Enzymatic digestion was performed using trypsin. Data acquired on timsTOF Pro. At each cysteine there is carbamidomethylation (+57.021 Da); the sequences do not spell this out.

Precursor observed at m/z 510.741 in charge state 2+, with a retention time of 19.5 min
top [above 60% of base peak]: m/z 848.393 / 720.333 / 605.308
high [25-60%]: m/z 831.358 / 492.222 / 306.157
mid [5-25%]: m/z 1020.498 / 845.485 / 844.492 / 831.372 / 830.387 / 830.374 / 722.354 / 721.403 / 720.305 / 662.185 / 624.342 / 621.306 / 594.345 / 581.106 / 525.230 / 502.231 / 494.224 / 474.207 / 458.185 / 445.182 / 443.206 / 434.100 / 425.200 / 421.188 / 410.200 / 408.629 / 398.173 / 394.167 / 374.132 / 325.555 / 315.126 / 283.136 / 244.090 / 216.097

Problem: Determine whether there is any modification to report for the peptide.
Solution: Negative.

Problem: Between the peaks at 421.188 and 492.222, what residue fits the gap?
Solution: Between the peaks lies a gap of 71.034, matching alanine (A), for which the residue mass is 71.037.

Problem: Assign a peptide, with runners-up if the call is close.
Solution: TAQDIADMR
Estimated probability: 0.99

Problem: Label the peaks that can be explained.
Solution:
216.097 → internal QD-CO
244.090 → internal QD
283.136 → b3-H2O
306.157 → y2
421.188 → y3
474.207 → y4-H2O
492.222 → y4
502.231 → p-NH3++
605.308 → y5
720.333 → y6
830.387 → y7-H2O
831.372 → y7-NH3
848.393 → y7

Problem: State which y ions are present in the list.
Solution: y2, y3, y4, y5, y6 and y7.

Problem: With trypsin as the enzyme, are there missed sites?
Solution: There are none.

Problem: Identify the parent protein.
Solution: Quinolinate synthase (nadA, B8H2F3), residues 223 to 231.

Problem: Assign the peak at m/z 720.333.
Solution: For m/z 720.333, the assignment is y6: the last 6 residues (DIADMR), charge 1+.